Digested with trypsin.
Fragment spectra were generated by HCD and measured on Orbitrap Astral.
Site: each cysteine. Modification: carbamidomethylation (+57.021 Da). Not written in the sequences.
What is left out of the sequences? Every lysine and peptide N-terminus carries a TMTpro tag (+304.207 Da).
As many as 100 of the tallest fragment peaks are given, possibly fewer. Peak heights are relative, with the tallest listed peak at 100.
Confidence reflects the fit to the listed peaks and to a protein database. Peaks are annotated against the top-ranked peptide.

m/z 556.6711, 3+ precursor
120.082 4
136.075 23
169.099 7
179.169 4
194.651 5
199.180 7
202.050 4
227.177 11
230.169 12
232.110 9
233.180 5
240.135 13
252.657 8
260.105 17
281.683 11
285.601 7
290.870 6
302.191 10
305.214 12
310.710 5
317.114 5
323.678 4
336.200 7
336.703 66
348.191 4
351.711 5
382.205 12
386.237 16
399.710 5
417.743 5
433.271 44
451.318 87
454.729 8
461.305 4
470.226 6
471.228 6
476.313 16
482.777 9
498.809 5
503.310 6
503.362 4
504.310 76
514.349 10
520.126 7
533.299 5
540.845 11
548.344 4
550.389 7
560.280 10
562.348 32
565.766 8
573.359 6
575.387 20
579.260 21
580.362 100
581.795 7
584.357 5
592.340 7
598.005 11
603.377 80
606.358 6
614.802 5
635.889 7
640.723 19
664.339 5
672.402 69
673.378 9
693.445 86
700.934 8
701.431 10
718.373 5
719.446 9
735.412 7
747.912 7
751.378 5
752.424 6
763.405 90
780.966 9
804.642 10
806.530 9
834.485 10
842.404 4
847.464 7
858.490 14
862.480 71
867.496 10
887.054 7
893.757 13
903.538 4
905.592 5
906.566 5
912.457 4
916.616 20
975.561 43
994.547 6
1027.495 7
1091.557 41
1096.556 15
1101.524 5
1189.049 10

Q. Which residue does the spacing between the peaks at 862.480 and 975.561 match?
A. Measured gap 113.081 versus residue mass 113.084: a match to leucine or isoleucine (L/I).

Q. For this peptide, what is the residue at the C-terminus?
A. Residue: lysine (K).

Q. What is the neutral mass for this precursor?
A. 1666.991 Da; that is (m/z − 1.00728) times 3.

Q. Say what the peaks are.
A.
  451.318 y1 +K
  580.362 y2 +E
  693.445 y3 +I
  806.530 y4 +L
  905.592 y5 +V
  433.271 b1 +Q
  504.310 b2 +A
  603.377 b3 +V
  763.405 b4 +C
  862.480 b5 +V
  975.561 b6 +L
  562.348 y2-H2O
  281.683 y2-H2O++
  476.313 a2
  575.387 a3
  735.412 a4
  834.485 a5
  199.180 internal LI-CO
  227.177 internal LI
  232.110 internal VC-CO
  260.105 internal VC
  305.214 whole tag

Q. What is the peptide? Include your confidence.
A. QAVCVLIEK, 99%

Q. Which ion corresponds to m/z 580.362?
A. The ion observed at m/z 580.362 is y2. It represents the last 2 residues (EK), charge 1+.

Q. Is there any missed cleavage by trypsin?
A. The peptide contains none.

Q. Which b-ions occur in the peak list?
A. b1, b2, b3, b4, b5 and b6.